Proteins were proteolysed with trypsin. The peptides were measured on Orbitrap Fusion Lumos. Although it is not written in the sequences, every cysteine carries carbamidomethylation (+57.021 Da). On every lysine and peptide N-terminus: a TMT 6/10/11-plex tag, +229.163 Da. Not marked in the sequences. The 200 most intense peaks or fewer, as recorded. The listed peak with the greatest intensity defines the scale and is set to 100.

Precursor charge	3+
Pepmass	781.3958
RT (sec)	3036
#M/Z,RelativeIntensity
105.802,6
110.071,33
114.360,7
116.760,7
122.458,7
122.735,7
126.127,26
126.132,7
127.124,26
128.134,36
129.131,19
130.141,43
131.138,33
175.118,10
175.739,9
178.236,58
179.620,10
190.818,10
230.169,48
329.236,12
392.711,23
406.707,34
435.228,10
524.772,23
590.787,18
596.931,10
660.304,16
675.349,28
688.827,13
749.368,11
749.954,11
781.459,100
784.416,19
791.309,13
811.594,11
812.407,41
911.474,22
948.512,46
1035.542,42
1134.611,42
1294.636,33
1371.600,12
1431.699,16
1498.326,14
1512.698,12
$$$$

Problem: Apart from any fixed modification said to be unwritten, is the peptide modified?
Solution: Modifications to report: none.

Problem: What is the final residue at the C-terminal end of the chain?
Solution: Arginine, i.e. R.

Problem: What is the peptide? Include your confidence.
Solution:
- VDSSGHVHCVSPLLYETGR, confident

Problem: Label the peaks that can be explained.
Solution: {"110.071": "imm. H", "126.127": "reporter ion", "126.132": "reporter ion", "127.124": "reporter ion", "128.134": "reporter ion", "129.131": "reporter ion", "130.141": "reporter ion", "131.138": "reporter ion", "175.118": "y1", "230.169": "tag ion", "329.236": "b1", "406.707": "b6^2", "524.772": "b8^2", "675.349": "b5", "688.827": "b11-18^2", "784.416": "a6", "812.407": "b6", "911.474": "b7", "948.512": "y8", "1035.542": "y9", "1134.611": "y10", "1294.636": "y11", "1431.699": "y12"}

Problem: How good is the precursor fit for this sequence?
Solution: theoretical_mz=781.3969; error=-1.4 ppm.